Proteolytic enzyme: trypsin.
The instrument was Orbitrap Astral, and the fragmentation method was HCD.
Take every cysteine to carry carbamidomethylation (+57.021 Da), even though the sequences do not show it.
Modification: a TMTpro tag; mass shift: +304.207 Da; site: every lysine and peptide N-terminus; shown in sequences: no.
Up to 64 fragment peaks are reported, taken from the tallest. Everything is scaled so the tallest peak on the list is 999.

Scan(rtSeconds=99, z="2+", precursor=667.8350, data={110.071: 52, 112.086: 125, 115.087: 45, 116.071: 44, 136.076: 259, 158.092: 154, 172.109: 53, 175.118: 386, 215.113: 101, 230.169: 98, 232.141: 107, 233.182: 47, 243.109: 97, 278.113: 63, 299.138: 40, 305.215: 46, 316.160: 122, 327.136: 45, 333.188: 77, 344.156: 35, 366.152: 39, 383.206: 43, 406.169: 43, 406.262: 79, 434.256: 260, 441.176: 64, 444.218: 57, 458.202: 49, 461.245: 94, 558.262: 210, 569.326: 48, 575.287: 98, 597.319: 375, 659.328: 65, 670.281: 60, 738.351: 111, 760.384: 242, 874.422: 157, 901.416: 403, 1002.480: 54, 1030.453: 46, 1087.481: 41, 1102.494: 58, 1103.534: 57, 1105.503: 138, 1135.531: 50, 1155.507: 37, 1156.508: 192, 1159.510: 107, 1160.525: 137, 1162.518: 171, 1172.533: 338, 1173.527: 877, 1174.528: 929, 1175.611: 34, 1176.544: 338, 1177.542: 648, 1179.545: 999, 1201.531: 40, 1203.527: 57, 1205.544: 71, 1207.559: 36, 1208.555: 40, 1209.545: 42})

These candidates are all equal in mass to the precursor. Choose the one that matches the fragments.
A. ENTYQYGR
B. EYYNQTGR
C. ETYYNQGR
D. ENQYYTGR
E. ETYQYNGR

Select B (EYYNQTGR). Series b and y, matched ions: 5 for A, 13 for B, 5 for C, 8 for D and 5 for E.

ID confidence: 99%
Ions assigned:
y1	175.12
y2	232.14
y3	333.19
y4	461.25
y5	575.29
y6	738.35
y7	901.42
b1	434.26
b2	597.32
b3	760.38
b4	874.42
b5	1002.48
b6	1103.53
y1-NH3	158.09
y2-NH3	215.11
y3-NH3	316.16
y4-NH3	444.22
y5-NH3	558.26
a1	406.26
a2	569.33
prec-NH3++	659.33
internal-NQT	344.16
internal-YNQ	406.17
internal-YYN	441.18
imm R-NH3	112.09
imm Y	136.08
tag ion	305.22